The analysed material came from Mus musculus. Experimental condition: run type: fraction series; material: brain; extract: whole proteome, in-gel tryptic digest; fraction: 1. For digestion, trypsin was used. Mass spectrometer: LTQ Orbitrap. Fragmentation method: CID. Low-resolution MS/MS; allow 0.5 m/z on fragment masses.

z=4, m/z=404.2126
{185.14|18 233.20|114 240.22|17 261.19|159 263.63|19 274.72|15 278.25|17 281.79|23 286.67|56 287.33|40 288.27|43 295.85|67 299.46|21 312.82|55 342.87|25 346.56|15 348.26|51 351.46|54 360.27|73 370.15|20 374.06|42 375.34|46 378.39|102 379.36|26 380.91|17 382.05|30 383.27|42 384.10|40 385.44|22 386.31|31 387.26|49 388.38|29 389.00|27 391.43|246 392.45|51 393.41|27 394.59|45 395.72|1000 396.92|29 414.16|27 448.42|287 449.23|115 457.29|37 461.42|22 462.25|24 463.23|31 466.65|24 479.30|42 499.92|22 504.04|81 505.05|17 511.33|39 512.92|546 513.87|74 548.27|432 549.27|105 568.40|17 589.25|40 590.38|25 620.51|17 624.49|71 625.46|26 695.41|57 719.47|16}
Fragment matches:
y_6²⁺	391.43
y_7²⁺ +I	448.42
y_8²⁺ +E	512.92
b_3 +KVM[Oxidation]	375.34
b_4 +S	462.25
y_8-H2O²⁺	504.04
Possible peptides: {"KVM[Oxidation]SQEIQEQLHK": "probable"}
Modified residues: oxidation on M3 | Monoisotopic mass: 1612.8243 Da | Error: -1.9 ppm | Intensity explained: 25% | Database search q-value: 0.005 | Taxon: Mus musculus | Observed mass: 1612.821 Da